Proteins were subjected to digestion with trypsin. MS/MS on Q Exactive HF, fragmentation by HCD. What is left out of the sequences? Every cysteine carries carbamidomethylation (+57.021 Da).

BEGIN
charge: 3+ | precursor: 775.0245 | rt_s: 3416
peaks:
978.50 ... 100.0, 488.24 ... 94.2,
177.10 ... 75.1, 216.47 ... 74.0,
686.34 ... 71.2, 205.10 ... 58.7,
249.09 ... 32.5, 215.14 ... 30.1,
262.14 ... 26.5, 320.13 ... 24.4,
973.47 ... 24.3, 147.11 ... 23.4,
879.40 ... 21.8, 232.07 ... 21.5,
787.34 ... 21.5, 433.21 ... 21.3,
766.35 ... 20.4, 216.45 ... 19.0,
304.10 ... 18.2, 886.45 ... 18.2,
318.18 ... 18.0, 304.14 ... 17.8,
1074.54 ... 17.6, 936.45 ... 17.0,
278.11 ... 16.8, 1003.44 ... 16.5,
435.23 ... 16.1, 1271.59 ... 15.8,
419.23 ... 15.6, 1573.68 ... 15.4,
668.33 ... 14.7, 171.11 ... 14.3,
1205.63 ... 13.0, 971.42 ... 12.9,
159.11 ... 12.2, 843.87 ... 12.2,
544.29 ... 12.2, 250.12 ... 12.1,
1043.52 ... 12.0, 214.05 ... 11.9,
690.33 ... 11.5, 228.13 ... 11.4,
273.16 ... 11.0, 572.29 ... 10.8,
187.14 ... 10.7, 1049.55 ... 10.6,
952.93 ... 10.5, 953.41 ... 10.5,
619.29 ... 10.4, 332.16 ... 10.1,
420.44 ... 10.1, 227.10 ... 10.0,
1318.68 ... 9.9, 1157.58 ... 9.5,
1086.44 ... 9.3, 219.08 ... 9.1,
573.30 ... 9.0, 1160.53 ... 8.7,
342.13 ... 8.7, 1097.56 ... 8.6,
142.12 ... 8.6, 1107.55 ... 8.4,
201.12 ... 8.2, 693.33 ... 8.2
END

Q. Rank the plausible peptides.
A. {"GFITM[+15.9949]ALN[+0.9840]SCHTSSLPTPEDK": "good, 95%"}

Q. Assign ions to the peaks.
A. y1 (147.11) | y2 (262.14) | y4 (488.24) | y6 (686.34) | y8 (886.45) | y9 (973.47) | y10 (1074.54) | y14 (1573.68) | y14^2 (787.34) | y15^2 (843.87) | y16^2 (879.40) | y17^2 (952.93) | y18^2 (1003.44) | b2 (205.10) | b3 (318.18) | b4 (419.23) | y6-18 (668.33) | b6-64 (573.30) | b6-18 (619.29) | a2 (177.10) | IT-28 internal (187.14) | SL internal (201.12) | IT internal (215.14) | M[+15.9949]A internal (219.08) | PE internal (227.10) | TM[+15.9949] internal (249.09) | TM[+15.9949]A internal (320.13) | M[+15.9949]AL internal (332.16) | ITM[+15.9949]A internal (433.21)

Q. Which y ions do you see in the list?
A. y1, y2, y4, y6, y8, y9, y10, y14, y15, y16, y17 and y18.